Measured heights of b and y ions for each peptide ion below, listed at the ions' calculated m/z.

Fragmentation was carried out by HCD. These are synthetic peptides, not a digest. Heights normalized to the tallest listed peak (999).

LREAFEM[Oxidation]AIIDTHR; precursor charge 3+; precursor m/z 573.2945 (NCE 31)
175.119 125 y1
207.116 34 y3++
264.630 22 y4++
270.192 20 b2
312.178 39 y2
321.172 106 y5++
373.695 55 b6++
377.714 50 y6++
413.226 273 y3
413.233 273 y7++
447.213 353 b7++
470.272 72 b4
482.731 103 b8++
486.750 25 y8++
528.253 441 y4
551.271 10 y9++
617.341 202 b5
624.806 8 y10++
641.337 999 y5
746.383 525 b6
754.421 274 y6
825.458 215 y7
893.419 131 b7
964.456 364 b8
972.493 17 y8
1077.540 69 b9
1305.651 9 b11

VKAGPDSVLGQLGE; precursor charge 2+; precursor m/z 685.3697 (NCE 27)
148.060 299 y1
205.082 638 y2
228.171 194 b2
299.208 46 b3
318.166 749 y3
377.708 6 b8++
434.250 37 b9++
446.225 72 y4
462.761 24 b10++
503.246 222 y5
526.790 440 b11++
568.309 123 b6
583.332 298 b12++
611.843 124 b13++
616.330 254 y6
635.836 8 y13++
655.341 134 b7
715.398 41 y7
754.409 318 b8
802.430 25 y8
867.493 614 b9
924.515 206 b10
1014.510 45 y10
1052.573 999 b11
1071.532 35 y11
1142.569 120 y12
1165.658 290 b12
1222.679 60 b13
1270.664 14 y13

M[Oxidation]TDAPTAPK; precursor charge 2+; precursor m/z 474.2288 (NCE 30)
147.113 251 y1
244.166 999 y2
249.090 319 b2
257.155 267 y5++
315.203 213 y3
364.117 136 b3
513.303 879 y5
584.340 569 y6
699.367 756 y7
800.415 250 y8

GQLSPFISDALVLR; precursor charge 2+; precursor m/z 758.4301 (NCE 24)
175.119 31 y1
186.087 588 b2
288.203 58 y2
299.171 326 b3
386.203 485 b4
387.271 48 y3
483.256 16 b5
500.355 25 y4
517.306 11 y9++
565.832 656 y10++
571.393 55 y5
609.348 276 y11++
630.325 33 b6
665.890 43 y12++
686.420 53 y6
729.919 4 y13++
743.409 59 b7
773.452 280 y7
830.441 8 b8
886.536 106 y8
945.468 3 b9
1016.505 4 b10
1033.604 56 y9
1129.589 7 b11
1130.657 999 y10
1217.689 280 y11
1228.657 8 b12
1330.773 111 y12
1341.741 4 b13

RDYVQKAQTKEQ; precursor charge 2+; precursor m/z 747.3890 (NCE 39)
147.076 172 y1
272.135 374 b2
276.119 82 y2
404.214 315 y3
431.233 216 b7++
435.199 191 b3
495.262 85 b8++
505.262 149 y4
534.267 498 b4
545.786 64 b9++
609.833 204 b10++
633.320 38 y5
662.326 999 b5
674.354 179 b11++
704.357 32 y6
790.421 578 b6
832.452 33 y7
861.458 344 b7
960.511 14 y8
989.516 311 b8
1090.564 141 b9
1218.659 95 b10
1347.702 18 b11

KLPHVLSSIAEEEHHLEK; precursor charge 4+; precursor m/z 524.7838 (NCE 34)
147.113 326 y1
238.653 108 b4++
242.186 39 b2
276.155 54 y2
288.187 47 b5++
332.182 40 y5++
344.729 29 b6++
389.239 38 y3
461.225 56 y7++
476.298 226 b4
524.279 999 b14+++
526.298 75 y4
561.265 135 y9++
575.366 45 b5
586.632 106 y15+++
617.807 44 y10++
618.983 73 y16+++
661.323 50 y11++
663.357 200 y5
704.839 159 y12++
761.381 152 y13++
792.400 68 y6
810.915 43 y14++
879.444 31 y15++
921.442 80 y7
1050.485 79 y8
1121.522 123 y9

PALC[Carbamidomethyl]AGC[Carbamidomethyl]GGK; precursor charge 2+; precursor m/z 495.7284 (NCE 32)
147.113 52 y1
169.097 930 b2
204.134 53 y2
261.156 114 y3
282.181 189 b3
355.141 43 y7++
411.683 50 y8++
421.186 113 y4
442.212 54 b4
478.208 298 y5
513.249 22 b5
549.245 490 y6
570.270 20 b6
709.276 875 y7
787.323 5 b8
822.360 999 y8
893.397 784 y9

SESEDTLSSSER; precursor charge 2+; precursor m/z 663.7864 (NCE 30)
175.119 142 y1
217.082 999 b2
304.114 188 b3
304.162 31 y2
391.194 98 y3
433.157 109 b4
478.226 230 y4
548.183 45 b5
555.749 52 y10++
565.258 900 y5
649.231 51 b6
678.342 454 y6
779.389 449 y7
894.416 676 y8
1023.459 238 y9
1110.491 787 y10

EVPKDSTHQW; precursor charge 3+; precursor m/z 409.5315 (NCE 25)
205.097 94 y1
229.118 36 b2
333.156 34 y2
451.212 71 y7++
470.215 22 y3
499.738 999 y8++
549.272 20 y9++
571.262 25 y4
658.294 27 y5
773.321 131 y6
901.416 43 y7

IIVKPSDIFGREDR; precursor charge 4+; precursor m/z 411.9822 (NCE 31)
175.119 115 y1
227.175 36 b2
290.146 35 y2
390.193 44 y6++
397.863 37 y10+++
440.562 107 y11+++
446.735 132 y7++
504.249 26 y8++
547.765 55 y9++
596.291 999 y10++
660.339 138 y11++
709.873 49 y12++

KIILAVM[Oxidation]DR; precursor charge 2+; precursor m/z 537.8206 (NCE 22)
175.119 151 y1
242.186 490 b2
290.146 27 y2
355.270 342 b3
360.689 13 y6++
417.231 48 y7++
437.181 87 y3
468.354 266 b4
473.773 79 y8++
536.250 296 y4
539.392 165 b5
607.287 557 y5
638.460 59 b6
720.371 561 y6
785.495 13 b7
833.455 999 y7
900.522 65 b8
946.539 544 y8